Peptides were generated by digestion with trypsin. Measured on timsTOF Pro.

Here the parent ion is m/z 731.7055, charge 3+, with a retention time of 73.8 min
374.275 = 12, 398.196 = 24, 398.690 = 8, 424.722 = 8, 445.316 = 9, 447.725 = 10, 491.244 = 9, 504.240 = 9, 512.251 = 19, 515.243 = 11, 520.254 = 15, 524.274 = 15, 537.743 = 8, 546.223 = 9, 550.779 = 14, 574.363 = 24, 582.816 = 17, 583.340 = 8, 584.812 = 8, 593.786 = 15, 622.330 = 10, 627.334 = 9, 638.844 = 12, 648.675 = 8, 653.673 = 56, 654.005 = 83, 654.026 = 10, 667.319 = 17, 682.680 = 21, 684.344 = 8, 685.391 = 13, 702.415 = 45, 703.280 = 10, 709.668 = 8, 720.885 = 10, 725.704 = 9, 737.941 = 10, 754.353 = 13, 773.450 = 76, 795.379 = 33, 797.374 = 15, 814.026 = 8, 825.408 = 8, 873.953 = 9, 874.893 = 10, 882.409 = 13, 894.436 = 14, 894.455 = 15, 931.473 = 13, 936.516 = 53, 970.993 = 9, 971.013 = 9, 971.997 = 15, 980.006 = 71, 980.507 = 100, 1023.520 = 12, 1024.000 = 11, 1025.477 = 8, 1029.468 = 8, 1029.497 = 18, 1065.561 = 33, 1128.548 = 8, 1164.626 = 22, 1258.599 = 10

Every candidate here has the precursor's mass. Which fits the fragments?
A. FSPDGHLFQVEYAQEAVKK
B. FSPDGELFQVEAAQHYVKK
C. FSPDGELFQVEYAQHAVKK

Candidate A. How many b and y ions match? 19 for A, 6 for B and 8 for C.

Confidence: firm, 99%
Peak labels: 374.28 is y3, 445.32 is y4, 515.24 is b9^2, 520.25 is internal PDGHL, 524.27 is y9-H2O^2, 574.36 is y5, 582.82 is y10^2, 653.67 is y17^3, 654.01 is y17^3 13C, 667.32 is internal PDGHLF, 682.68 is y18^3, 685.39 is y6-NH3, 702.42 is y6, 725.70 is precursor-H2O^3, 754.35 is b7, 773.45 is y7, 873.95 is y15^2, 874.89 is b15^2, 931.47 is y16^2, 936.52 is y8, 970.99 is y17-H2O^2, 980.01 is y17^2, 980.51 is y17^2 13C, 1023.52 is y18^2, 1024.00 is b18^2, 1029.47 is b9, 1065.56 is y9, 1128.55 is b10, 1164.63 is y10